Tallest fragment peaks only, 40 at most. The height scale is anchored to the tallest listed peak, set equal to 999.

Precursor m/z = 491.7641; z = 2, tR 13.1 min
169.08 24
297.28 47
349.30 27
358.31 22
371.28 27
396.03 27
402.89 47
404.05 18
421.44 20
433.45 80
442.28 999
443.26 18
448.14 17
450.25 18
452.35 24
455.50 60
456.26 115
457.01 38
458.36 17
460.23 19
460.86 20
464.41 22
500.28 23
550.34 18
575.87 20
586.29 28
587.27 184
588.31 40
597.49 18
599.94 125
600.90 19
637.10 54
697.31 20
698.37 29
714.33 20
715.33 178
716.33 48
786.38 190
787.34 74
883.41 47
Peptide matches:
  VPAQSESVR(+10.01), very high, 99%
PTMs: a heavy SILAC label on R9
Error: +1.8 ppm
From protein: Vasodilator-stimulated phosphoprotein (VASP, P50552)
Protein positions: 299-307
Organism: Homo sapiens
Fragment annotation:
m/z 169.08: a2
m/z 358.31: y6²⁺
m/z 371.28: y3
m/z 442.28: y8²⁺
m/z 500.28: y4
m/z 587.27: y5
m/z 588.31: y5+i
m/z 697.31: y6-H2O
m/z 698.37: y6-NH3
m/z 715.33: y6
m/z 716.33: y6+i
m/z 786.38: y7
m/z 787.34: y7+i
m/z 883.41: y8

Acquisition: The sample analysed here came from Homo sapiens. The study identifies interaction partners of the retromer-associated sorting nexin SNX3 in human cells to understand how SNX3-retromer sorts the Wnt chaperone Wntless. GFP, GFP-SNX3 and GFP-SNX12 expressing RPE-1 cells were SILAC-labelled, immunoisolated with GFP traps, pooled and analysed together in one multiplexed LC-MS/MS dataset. Recorded for this sample: strain: RPE-1; material: cell lysate; extract: GFP nanotrap immunoprecipitation; silac channels: GFP (light), GFP-SNX3 (medium), GFP-SNX12 (heavy). Cleavage enzyme: trypsin. The fragmentation method was CID, and the measurements were made on LTQ Orbitrap Velos. Fragment masses are of low resolution, good to about 0.5 m/z.